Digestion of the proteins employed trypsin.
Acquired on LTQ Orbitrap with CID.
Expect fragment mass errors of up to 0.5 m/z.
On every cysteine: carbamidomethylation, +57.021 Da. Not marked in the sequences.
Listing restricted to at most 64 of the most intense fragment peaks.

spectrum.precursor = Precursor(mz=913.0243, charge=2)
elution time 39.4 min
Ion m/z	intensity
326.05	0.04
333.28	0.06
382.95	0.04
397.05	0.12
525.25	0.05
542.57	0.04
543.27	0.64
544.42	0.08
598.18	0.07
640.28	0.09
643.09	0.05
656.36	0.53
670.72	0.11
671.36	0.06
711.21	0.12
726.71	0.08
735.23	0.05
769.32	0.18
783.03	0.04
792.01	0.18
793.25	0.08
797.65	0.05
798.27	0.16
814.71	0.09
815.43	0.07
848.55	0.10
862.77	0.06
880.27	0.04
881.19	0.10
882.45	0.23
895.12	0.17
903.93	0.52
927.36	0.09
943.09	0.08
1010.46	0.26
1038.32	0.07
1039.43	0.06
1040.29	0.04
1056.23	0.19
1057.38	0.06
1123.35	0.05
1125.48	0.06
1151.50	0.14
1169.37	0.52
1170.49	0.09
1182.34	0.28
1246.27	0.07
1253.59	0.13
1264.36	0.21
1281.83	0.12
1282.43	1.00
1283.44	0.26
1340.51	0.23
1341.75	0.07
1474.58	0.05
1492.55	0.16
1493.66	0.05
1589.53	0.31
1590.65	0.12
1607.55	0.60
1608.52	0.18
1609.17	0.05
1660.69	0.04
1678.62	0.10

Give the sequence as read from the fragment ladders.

Precursor (2+) at m/z 913.0243: neutral mass 1824.034 Da.

Take water plus a proton (19.018) as the start and read the y series from the C-terminus:
y(n) 543.27: +524.25 = a gap that this step does not resolve
y(n) 656.36: +113.09 = L/I
y(n) 769.32: +112.96 = L/I
y(n) 882.45: +113.13 = L/I
y(n) 1010.46: +128.01 = K/Q
y(n) 1125.48: +115.02 = D
y(n) 1182.34: +56.86 = G
y(n) 1253.59: +71.25 = A
y(n) 1340.51: +86.92 = S
From the final y ion to the whole peptide (MH+): 484.53 = a gap that this step does not resolve

Here is the b series, read from the N-terminus and starting from a proton (1.007):
b(n) 643.09: +642.08 = a gap that this step does not resolve
b(n) 943.09: +300.00 = a gap (could be H + Y, or N + W, in either order)
b(n) 1056.23: +113.14 = L/I
b(n) 1169.37: +113.14 = L/I
b(n) 1282.43: +113.06 = L/I
b(n) 1492.55: +210.12 = a gap (could be L/I + P, in either order)
b(n) 1607.55: +115.00 = D
b(n) 1678.62: +71.07 = A
Gap between the last b ion and the whole peptide (MH+, less water): 128.41 = K/Q

That gives {484.53}SAGD(K/Q)LLL{210.12}DA(K/Q); these steps do not settle the rest. L stands for leucine or isoleucine, which have the same mass.

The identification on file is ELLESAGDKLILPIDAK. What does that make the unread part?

The gap of 484.53 is ELLE, calculated 484.253.
The gap of 210.12 is PI, calculated 210.137.
The peptide's calculated mass is 1824.024 Da.

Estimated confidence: confident, 99%
Marked peaks: 1282.43 [b12], 543.27 [y5], 1607.55 [b15], 656.36 [y6], 903.93 [parent-H2O++], 1169.37 [b11], 1589.53 [b15-H2O], 1182.34 [y11], 1010.46 [y9], 1283.44 [b12 isotope], 882.45 [y8], 1340.51 [y13], 1264.36 [b12-H2O], 1056.23 [b10], 1608.52 [b15 isotope], 792.01 [y15++], 769.32 [y7], 1492.55 [b14], 1151.50 [b11-H2O], 1253.59 [y12], 670.72 [y13++], 1678.62 [b16], 848.55 [y16++], 1170.49 [b11 isotope], 544.42 [y5 isotope], 943.09 [b9], 1038.32 [b10-H2O], 1125.48 [y10], 1057.38 [b10 isotope], 525.25 [y5-H2O], 1493.66 [b14 isotope], 735.23 [y14++], 643.09 [b6], 1474.58 [b14-H2O], 1660.69 [b16-H2O]